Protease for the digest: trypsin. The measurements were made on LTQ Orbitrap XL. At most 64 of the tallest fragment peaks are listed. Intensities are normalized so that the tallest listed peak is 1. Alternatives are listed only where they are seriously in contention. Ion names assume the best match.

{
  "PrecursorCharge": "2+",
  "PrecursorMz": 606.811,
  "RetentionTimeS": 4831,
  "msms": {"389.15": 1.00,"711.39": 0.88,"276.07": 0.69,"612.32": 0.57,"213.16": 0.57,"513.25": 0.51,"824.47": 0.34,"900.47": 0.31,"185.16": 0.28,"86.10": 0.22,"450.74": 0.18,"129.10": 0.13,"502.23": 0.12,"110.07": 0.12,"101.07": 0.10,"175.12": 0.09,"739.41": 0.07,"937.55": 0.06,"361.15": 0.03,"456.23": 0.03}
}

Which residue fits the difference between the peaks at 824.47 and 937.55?
Gap 113.08: leucine or isoleucine (L/I), residue mass 113.08.

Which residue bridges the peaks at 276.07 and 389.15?
A gap of 113.08 fits leucine or isoleucine (L/I), residue mass 113.08.

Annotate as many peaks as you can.
mz,ion
175.12,y1 +R
456.23,y4 +SHG
513.25,y5 +G
612.32,y6 +V
711.39,y7 +V
824.47,y8 +I
937.55,y9 +L
276.07,b2 +C[+57.0215]D
389.15,b3 +L
502.23,b4 +I
361.15,a3
185.16,internal-IV-CO
213.16,internal-IV
86.10,imm(L/I)
110.07,imm(H)

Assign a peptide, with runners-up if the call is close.
#1 C[+57.0215]DLIVVGSHGR (confidence 99%)

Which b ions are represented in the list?
b2, b3 and b4.

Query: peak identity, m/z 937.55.
m/z 937.55 is y9: the last 9 residues (LIVVGSHGR), charge 1+.

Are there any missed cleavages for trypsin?
None.

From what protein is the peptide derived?
Universal stress protein (PP_2132, Q88L05), residues 105 to 115.